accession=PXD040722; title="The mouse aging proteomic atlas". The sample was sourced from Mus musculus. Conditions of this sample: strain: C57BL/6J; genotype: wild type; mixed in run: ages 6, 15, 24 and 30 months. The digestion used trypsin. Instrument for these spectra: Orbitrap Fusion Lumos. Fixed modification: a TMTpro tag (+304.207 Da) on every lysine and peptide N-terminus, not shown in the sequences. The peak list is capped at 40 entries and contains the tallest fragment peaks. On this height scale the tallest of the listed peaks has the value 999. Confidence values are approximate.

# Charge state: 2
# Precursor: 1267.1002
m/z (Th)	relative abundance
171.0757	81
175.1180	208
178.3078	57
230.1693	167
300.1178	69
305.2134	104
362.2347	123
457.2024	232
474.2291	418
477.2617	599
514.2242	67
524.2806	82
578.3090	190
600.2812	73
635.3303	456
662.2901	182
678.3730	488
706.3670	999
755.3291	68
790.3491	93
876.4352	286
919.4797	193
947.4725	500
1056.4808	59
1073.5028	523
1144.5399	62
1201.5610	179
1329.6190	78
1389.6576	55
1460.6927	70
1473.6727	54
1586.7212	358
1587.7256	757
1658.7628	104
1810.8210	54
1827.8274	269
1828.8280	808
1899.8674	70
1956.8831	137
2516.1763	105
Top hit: GDTGAP(ox)GAP(ox)GSQGAP(ox)GLQGMP(ox)GER (0.75)
Measured neutral mass: 2532.186 Da
Ions assigned: y1 175.1180, y4 474.2291, y6 662.2901, y7 790.3491, y10 1073.5028, y11 1144.5399, y12 1201.5610, y13 1329.6190, y15 1473.6727, y16 1586.7212, y19 1827.8274, b1 362.2347, b2 477.2617, b3 578.3090, b4 635.3303, b5 706.3670, b7 876.4352, b8 947.4725, b13 1389.6576, b14 1460.6927, y4-NH3 457.2024, y10-NH3 1056.4808, a5 678.3730, a8 919.4797, internal P(ox)G 171.0757, internal P(ox)GE 300.1178, internal P(ox)GSQGA 514.2242, internal P(ox)GLQGM 600.2812, tag ion 305.2134